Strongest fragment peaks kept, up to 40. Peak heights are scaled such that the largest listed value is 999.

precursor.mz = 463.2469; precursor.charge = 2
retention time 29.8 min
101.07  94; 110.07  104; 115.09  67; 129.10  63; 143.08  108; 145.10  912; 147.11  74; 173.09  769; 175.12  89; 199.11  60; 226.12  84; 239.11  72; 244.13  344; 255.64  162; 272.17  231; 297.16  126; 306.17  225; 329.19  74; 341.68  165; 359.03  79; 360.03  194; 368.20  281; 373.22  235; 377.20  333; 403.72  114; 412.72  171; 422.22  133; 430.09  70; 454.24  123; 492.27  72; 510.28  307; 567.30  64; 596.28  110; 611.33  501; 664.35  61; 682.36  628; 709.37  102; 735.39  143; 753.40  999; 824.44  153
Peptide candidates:
1. TAAATHTPR (99%)
Modifications: none
Molecular formula: C38H64N14O13
From protein: Succinate dehydrogenase [ubiquinone] iron-sulfur subunit, mitochondrial (SDH2, P21801)
Location: 24-32
Taxon: Saccharomyces cerevisiae
Residues the ladder does not order: none
Assignments:
101.07  94 <?>; 110.07  104 <imm(H)>; 115.09  67 <internal AA-CO>; 129.10  63 <?>; 143.08  108 <internal AA>; 145.10  912 <a2>; 147.11  74 <?>; 173.09  769 <b2>; 175.12  89 <y1>; 199.11  60 <internal TP>; 226.12  84 <b3-H2O>; 239.11  72 <internal TH>; 244.13  344 <b3>; 255.64  162 <y4²⁺>; 272.17  231 <y2>; 297.16  126 <?>; 306.17  225 <y5²⁺>; 329.19  74 <?>; 341.68  165 <y6²⁺>; 359.03  79 <?>; 360.03  194 <?>; 368.20  281 <y7-H2O²⁺>; 373.22  235 <y3>; 377.20  333 <y7²⁺>; 403.72  114 <y8-H2O²⁺>; 412.72  171 <y8²⁺>; 422.22  133 <?>; 430.09  70 <?>; 454.24  123 <precursor-H2O²⁺>; 492.27  72 <y4-H2O>; 510.28  307 <y4>; 567.30  64 <?>; 596.28  110 <?>; 611.33  501 <y5>; 664.35  61 <y6-H2O>; 682.36  628 <y6>; 709.37  102 <?>; 735.39  143 <y7-H2O>; 753.40  999 <y7>; 824.44  153 <y8>

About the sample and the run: The origin of the sample is Saccharomyces cerevisiae. Sample conditions: material: mitochondria. The protease here was trypsin. Acquisition instrument: Orbitrap Exploris 480.